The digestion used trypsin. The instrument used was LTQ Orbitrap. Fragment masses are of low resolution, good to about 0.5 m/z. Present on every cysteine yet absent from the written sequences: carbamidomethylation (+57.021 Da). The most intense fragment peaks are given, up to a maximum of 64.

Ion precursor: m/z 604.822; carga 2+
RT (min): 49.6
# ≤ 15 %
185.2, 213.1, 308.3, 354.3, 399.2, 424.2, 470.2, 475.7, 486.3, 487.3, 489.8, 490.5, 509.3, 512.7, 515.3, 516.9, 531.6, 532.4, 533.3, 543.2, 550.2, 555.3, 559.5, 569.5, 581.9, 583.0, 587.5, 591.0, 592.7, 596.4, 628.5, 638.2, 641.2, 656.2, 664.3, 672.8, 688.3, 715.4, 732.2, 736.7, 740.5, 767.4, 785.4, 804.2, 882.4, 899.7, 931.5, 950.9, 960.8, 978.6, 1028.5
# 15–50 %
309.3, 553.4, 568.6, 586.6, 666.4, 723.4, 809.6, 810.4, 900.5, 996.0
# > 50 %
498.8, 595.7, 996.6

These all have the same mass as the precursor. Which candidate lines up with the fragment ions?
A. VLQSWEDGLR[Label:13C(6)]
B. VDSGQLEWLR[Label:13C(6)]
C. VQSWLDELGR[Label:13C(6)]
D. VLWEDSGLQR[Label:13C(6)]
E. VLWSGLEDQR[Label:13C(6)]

Final answer: E, VLWSGLEDQR[Label:13C(6)]. Matched b and y ions stand at 6 for A, 3 for B, 4 for C, 9 for D and 17 for E.

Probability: 0.99
What each peak is: [(498.8, "y8^2+"), (595.7, "precursor-H2O^2+"), (996.6, "y8"), (810.4, "y7"), (723.4, "y6"), (553.4, "y4"), (900.5, "b8"), (309.3, "y2"), (666.4, "y5"), (486.3, "b4"), (656.2, "b6"), (489.8, "y8-H2O^2+"), (785.4, "b7"), (424.2, "y3"), (543.2, "b5"), (1028.5, "b9"), (213.1, "b2"), (399.2, "b3"), (978.6, "y8-H2O"), (882.4, "b8-H2O"), (767.4, "b7-H2O"), (487.3, "b4 13C"), (185.2, "a2")]